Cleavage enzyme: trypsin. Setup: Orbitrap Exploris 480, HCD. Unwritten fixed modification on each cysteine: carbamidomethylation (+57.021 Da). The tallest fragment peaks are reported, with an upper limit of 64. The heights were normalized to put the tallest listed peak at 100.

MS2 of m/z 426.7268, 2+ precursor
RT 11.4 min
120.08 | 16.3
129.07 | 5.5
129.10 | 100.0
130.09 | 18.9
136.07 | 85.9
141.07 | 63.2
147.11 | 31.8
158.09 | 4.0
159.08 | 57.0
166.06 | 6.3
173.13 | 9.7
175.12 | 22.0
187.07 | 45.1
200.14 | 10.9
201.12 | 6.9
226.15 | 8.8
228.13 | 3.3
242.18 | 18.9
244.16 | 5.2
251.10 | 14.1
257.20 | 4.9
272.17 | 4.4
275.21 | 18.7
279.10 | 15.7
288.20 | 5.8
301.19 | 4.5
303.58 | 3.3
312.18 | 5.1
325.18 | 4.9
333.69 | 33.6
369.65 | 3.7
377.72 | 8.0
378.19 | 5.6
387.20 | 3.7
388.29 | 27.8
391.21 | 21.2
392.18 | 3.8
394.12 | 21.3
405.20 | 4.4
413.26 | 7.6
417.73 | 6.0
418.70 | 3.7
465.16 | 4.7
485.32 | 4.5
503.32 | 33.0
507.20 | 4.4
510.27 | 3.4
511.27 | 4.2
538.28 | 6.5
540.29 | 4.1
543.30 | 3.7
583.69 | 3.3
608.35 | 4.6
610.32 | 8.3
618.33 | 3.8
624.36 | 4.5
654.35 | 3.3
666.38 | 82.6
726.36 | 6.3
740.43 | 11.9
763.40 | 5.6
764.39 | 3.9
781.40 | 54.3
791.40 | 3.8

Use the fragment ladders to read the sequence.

The precursor ion at m/z 426.7268 carries charge 2+, so its neutral mass is 851.439 Da.

y ladder, read from the C-terminal end, beginning with water plus a proton (19.018):
y1 147.11: +128.09 = K
y2 275.21: +128.10 = K
y3 388.29: +113.08 = L/I
y4 503.32: +115.03 = D
y5 666.38: +163.06 = Y
y6 781.40: +115.02 = D
From the last y ion to the intact peptide (MH+): 71.05 = A

Beginning at a proton (1.007), read the b ions from the N-terminus:
b ion 187.07: +186.06 = a gap that may be W, or A + D, or E + G (this step gives no order)
b ion 465.16: +278.09 = a gap that may be D + Y, or F + M, or M + M(+15.99) (this step gives no order)
What remains between the final b ion and the whole peptide (MH+, less water)? 369.28 = a gap of unknown composition

ADYDLKK, calculated mass 851.439 Da, is the peptide that was matched. The steps do not tell L from I, so the letters chosen there are not shown by the ladders.

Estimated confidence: confident
Fragment annotation: 129.10 = y(1)-H2O; 130.09 = y(1)-NH3; 136.07 = imm(Y); 147.11 = y(1); 159.08 = a(2); 187.07 = b(2); 242.18 = int LK; 251.10 = int DY-CO; 257.20 = y(2)-H2O; 275.21 = y(2); 279.10 = int DY; 333.69 = y(5) 2+; 388.29 = y(3); 391.21 = y(6) 2+; 392.18 = int YDL; 394.12 = int DYD; 465.16 = b(4); 503.32 = y(4); 507.20 = int DYDL; 666.38 = y(5); 781.40 = y(6)